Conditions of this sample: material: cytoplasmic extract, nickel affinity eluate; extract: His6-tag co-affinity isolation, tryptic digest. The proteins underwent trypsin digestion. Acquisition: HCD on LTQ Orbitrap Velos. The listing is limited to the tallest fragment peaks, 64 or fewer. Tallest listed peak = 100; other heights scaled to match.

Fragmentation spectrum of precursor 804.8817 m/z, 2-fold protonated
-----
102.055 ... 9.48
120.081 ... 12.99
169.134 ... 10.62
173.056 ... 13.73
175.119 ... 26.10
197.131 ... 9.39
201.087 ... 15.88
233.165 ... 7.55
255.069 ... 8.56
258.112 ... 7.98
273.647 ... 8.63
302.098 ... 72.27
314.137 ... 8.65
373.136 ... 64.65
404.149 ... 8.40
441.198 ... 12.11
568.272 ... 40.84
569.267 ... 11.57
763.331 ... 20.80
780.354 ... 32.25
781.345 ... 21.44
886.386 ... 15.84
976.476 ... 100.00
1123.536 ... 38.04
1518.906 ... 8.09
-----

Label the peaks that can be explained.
{"y1": 175.119, "y4": 568.272, "y6": 780.354, "y8": 976.476, "y9": 1123.536, "b2": 173.056, "b3": 302.098, "b4": 373.136, "y6-NH3": 763.331, "internal PV-CO": 169.134, "internal PV": 197.131, "internal EA": 201.087, "internal PDT": 314.137, "imm(E)": 102.055, "imm(F)": 120.081}

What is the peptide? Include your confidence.
DGEALFPVPDTYER
Probability correct: 99%